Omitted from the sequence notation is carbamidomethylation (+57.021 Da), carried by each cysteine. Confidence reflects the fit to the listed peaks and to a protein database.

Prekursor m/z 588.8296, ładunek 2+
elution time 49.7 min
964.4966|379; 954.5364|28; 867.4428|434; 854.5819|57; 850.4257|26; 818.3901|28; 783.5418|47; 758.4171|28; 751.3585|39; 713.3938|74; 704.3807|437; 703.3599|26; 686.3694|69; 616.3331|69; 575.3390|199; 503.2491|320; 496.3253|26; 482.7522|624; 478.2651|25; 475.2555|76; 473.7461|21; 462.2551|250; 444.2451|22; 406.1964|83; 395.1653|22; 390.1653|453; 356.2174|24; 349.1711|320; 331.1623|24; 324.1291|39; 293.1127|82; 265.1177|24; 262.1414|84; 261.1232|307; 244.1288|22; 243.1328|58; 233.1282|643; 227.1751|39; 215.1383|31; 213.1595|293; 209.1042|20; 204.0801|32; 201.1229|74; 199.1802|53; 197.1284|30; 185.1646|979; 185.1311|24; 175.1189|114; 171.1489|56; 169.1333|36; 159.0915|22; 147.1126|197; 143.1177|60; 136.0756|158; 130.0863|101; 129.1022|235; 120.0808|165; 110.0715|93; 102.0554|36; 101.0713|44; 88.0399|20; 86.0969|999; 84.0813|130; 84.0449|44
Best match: LVPYEIISDK - 0.99
Elemental formula: C55H89N11O17 | Calculated mass: 1175.6438 Da | Precursor mass error: +0.7 ppm | Share of listed intensity explained: 88% | Backbone bonds with an ion: 8 of 9 | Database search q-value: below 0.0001 | Species: Phaeodactylum tricornutum | Measured neutral mass: 1175.645 Da | Order not fixed by the main ion series: L1-V2
Peaks accounted for: [(147.1126, "y1"), (262.1414, "y2"), (349.1711, "y3"), (462.2551, "y4"), (575.3390, "y5"), (704.3807, "y6"), (867.4428, "y7"), (964.4966, "y8"), (482.7522, "y8++"), (213.1595, "b2"), (129.1022, "y1-H2O"), (130.0863, "y1-NH3"), (244.1288, "y2-H2O"), (331.1623, "y3-H2O"), (444.2451, "y4-H2O"), (686.3694, "y6-H2O"), (850.4257, "y7-NH3"), (473.7461, "y8-H2O++"), (185.1646, "a2"), (169.1333, "internal VP-CO"), (197.1284, "internal VP"), (199.1802, "internal II-CO"), (201.1229, "internal IS"), (215.1383, "internal EI-CO"), (227.1751, "internal II"), (233.1282, "internal PY-CO"), (243.1328, "internal EI"), (261.1232, "internal PY"), (265.1177, "internal YE-CO"), (293.1127, "internal YE"), (356.2174, "internal EII"), (390.1653, "internal PYE"), (406.1964, "internal YEI"), (503.2491, "internal PYEI"), (616.3331, "internal PYEII"), (703.3599, "internal PYEIIS"), (84.0449, "imm. E-H2O"), (84.0813, "imm. K-NH3"), (86.0969, "imm. L/I"), (88.0399, "imm. D"), (102.0554, "imm. E"), (136.0756, "imm. Y")]

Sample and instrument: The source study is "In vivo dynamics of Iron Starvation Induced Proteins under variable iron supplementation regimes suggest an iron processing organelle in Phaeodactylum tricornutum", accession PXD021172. The sample was taken from Phaeodactylum tricornutum. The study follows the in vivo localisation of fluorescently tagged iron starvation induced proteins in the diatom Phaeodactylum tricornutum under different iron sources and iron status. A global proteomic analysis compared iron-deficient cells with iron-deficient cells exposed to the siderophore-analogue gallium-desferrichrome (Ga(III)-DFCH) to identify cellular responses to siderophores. Sample details: material: cells. Digestion of the proteins employed trypsin. Source instrument: Q Exactive Plus.